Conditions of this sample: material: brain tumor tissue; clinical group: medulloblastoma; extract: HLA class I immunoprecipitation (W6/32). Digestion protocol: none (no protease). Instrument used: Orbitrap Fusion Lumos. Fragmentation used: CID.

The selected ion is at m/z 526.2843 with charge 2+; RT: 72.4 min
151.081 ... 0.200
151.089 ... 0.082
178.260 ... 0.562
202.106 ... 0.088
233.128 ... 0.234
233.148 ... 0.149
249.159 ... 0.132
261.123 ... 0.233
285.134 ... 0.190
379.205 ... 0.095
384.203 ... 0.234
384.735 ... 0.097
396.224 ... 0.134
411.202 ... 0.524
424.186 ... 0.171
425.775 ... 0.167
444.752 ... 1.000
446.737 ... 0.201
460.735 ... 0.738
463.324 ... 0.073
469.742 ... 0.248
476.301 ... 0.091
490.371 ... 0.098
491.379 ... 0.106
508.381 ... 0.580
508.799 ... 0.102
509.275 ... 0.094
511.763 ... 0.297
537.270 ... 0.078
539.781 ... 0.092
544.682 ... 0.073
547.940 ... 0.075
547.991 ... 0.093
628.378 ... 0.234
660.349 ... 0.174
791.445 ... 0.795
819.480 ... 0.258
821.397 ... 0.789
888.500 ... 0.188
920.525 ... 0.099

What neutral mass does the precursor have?
From (m/z − 1.00728) × 2 we get 1050.554 Da.

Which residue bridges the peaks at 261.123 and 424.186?
The peaks are 163.063 apart, matching tyrosine (Y) with residue mass 163.063.

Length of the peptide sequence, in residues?
Length: 8 residues.

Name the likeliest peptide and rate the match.
YPYIFHVL [confident]

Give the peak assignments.
a2 = 233.128; b2 = 261.123; int. FH = 285.134; int. FHV = 384.203; y6²⁺ = 396.224; b6²⁺ = 411.202; b3 = 424.186; y7²⁺ = 444.752; b7²⁺ = 460.735; a4 = 509.275; b4 = 537.270; y5 = 628.378; y6 = 791.445; b6 = 821.397; y7 = 888.500

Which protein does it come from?
Constitutive coactivator of PPAR-gamma-like protein 1 (FAM120A, Q9NZB2), residues 569 to 576.

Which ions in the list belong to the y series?
y5, y6 and y7.

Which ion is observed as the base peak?
At m/z 444.752: y7²⁺, corresponding to the last 7 residues (PYIFHVL), charge 2+.

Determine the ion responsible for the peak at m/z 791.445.
That peak, m/z 791.445, is y6: the last 6 residues (YIFHVL), charge 1+.